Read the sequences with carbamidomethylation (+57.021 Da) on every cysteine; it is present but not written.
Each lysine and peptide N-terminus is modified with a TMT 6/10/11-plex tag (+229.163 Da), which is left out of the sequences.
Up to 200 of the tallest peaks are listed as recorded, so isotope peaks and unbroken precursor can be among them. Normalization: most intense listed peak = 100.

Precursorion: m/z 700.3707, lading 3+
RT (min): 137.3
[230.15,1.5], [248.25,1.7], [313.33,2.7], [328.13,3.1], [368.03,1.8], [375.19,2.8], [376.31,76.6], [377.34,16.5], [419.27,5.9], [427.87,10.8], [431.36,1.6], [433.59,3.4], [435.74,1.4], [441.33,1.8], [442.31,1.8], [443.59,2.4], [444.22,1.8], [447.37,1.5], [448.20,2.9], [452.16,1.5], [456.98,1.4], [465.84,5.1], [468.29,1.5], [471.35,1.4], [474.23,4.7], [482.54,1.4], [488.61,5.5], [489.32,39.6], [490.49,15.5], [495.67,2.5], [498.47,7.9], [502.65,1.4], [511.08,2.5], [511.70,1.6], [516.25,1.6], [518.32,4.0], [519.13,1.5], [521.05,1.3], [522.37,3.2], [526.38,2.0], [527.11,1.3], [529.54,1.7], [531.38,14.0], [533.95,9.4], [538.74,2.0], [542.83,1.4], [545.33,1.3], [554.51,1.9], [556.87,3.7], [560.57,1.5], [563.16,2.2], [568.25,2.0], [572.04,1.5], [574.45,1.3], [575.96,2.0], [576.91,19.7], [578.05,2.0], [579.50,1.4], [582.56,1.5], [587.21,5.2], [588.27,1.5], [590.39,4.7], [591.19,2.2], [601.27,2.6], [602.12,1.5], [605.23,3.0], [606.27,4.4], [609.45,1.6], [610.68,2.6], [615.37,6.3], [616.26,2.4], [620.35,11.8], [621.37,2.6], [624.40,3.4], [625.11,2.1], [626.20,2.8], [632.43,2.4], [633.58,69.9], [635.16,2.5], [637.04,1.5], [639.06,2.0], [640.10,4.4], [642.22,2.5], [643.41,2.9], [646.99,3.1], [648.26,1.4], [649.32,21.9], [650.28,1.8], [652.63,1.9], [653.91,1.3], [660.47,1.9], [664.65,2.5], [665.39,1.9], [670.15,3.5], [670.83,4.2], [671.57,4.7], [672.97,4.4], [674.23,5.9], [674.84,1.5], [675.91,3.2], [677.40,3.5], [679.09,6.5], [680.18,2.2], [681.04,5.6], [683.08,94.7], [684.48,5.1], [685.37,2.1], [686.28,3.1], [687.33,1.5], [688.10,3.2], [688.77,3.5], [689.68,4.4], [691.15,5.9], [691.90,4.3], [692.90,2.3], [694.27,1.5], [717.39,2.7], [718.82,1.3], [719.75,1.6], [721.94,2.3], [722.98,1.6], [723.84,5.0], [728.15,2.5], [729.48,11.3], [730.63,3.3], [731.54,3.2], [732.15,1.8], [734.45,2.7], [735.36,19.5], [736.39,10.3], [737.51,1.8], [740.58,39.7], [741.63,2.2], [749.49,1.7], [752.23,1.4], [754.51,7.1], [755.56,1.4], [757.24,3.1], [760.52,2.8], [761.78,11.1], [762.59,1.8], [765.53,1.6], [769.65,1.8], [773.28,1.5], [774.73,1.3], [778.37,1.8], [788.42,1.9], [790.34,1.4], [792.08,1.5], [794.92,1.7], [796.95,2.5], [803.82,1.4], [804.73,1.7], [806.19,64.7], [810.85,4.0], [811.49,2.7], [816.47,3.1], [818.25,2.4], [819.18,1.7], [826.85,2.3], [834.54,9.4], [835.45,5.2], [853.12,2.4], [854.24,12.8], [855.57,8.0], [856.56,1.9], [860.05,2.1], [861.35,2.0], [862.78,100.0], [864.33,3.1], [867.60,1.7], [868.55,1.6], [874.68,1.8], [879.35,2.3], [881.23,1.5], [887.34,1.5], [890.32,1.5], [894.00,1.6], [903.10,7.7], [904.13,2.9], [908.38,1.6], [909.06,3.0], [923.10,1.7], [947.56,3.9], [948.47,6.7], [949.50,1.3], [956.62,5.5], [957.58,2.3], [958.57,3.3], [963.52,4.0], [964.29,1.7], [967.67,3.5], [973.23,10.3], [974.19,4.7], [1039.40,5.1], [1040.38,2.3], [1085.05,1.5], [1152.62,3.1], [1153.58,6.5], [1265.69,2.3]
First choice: M[Oxidation]AN[Deamidated]GGTTCILVDMLK, probability 0.90
Calculated monoisotopic mass: 2098.0878 Da; Precursor error: +1.2 ppm; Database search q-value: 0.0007; Source protein: Citrate lyase alpha chain (PAPYR_9652, A0ABQ8U7X2); Protein positions: 323-337; Protein's organism: Paratrimastix pyriformis
Fragment assignments: {"376.31": "y1", "489.32": "y2", "735.36": "y4", "834.54": "y5", "947.56": "y6", "448.20": "b2", "677.40": "b5", "879.35": "b7", "1039.40": "b8", "1152.62": "b9", "576.91": "b9++", "1265.69": "b10", "633.58": "b10++", "683.08": "b11++", "806.19": "b13++", "862.78": "b14++", "649.32": "a5", "620.35": "y3 or b4", "740.58": "y11++ or b12++", "490.49": "y2 isotope", "736.39": "y4 isotope", "835.45": "y5 isotope", "1040.38": "b8 isotope"}

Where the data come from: Derived from Paratrimastix pyriformis. The proteins underwent trypsin digestion. Mass spectrometer: Orbitrap Fusion. Fragmentation method: CID. Expect fragment mass errors of up to 0.5 m/z.